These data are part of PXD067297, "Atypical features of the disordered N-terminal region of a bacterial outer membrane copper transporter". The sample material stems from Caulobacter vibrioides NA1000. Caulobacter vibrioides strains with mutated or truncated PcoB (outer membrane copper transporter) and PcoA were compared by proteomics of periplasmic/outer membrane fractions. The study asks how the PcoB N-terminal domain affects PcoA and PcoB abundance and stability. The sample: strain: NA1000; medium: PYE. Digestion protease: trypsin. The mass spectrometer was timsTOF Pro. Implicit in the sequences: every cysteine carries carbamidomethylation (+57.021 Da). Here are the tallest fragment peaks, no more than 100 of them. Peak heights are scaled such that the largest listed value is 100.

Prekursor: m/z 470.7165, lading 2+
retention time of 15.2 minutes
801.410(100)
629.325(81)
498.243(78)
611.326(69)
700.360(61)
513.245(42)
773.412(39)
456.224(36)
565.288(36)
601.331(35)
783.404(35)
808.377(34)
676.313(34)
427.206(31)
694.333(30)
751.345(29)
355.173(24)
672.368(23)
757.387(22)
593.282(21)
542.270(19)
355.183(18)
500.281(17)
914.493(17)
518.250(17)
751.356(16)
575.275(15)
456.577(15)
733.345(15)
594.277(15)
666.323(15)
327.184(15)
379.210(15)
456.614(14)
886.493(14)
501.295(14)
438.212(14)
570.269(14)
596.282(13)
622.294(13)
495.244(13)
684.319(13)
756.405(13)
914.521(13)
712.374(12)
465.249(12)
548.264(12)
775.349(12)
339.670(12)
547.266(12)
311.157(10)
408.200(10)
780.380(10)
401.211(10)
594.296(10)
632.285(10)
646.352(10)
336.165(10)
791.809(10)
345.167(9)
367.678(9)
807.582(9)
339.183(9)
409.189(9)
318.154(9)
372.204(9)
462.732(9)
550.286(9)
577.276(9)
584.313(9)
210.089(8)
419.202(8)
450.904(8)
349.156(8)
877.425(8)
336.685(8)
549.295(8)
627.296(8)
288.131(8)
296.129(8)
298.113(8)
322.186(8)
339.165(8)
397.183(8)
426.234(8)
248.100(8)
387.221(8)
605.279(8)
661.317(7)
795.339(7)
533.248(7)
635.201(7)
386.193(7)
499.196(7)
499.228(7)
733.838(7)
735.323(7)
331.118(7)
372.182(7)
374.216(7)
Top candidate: THPAWTGGN
Confidence in the match: fair, 65%
Runners-up: other (speculative, 35%)
Neutral mass: 939.418 Da
Assigned peaks: 605.28 -> y6; 336.17 -> b3; 593.28 -> b5; 694.33 -> b6; 751.36 -> b7; 808.38 -> b8; 684.32 -> y7-H2O; 318.15 -> b3-H2O; 575.28 -> b5-H2O; 676.31 -> b6-H2O; 733.35 -> b7-H2O; 565.29 -> a5; 780.38 -> a8